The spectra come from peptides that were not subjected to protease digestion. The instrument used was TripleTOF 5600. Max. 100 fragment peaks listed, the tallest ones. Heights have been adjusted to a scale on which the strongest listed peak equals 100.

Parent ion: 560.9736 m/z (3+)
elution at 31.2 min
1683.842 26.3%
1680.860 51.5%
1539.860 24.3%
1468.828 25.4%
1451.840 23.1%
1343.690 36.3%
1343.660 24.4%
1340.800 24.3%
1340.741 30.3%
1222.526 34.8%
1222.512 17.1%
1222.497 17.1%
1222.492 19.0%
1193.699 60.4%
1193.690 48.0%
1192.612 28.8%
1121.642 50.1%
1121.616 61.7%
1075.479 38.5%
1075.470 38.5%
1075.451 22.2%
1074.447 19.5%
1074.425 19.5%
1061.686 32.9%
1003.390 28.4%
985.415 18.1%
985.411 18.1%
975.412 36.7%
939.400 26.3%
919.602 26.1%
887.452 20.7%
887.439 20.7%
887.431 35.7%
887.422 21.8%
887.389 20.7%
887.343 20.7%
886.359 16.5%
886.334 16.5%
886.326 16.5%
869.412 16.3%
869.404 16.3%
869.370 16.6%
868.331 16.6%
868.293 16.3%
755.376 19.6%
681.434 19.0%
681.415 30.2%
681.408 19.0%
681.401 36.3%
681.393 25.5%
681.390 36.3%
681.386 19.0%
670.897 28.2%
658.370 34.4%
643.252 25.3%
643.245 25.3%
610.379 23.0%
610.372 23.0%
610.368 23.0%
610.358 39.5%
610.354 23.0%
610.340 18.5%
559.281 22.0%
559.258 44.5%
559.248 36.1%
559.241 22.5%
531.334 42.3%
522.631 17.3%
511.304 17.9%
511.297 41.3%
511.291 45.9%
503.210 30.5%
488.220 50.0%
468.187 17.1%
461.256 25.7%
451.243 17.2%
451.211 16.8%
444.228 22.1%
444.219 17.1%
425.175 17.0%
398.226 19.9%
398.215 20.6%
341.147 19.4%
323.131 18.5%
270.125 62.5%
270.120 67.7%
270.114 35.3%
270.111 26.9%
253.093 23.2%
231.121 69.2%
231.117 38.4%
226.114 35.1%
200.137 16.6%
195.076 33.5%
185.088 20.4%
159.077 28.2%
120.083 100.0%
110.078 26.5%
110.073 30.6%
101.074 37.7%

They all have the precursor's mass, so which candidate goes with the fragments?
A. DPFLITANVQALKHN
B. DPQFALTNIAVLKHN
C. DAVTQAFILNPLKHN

B.

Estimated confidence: 0.99
Peaks accounted for:
- imm. Q, 101.07
- imm. H, 110.07
- imm. F, 120.08
- a2, 185.09
- b2-H2O, 195.08
- y2-NH3, 253.09
- y2, 270.12
- b3-H2O, 323.13
- b3, 341.15
- y3, 398.22
- int PQFA, 444.23
- b4, 488.22
- y4, 511.30
- y14+++, 522.63
- b5, 559.25
- y5, 610.37
- y12++, 670.90
- y6, 681.40
- b7-H2O, 755.38
- b8-H2O, 869.41
- b8, 887.42
- y11, 1193.70
- y12, 1340.74
- y13, 1468.83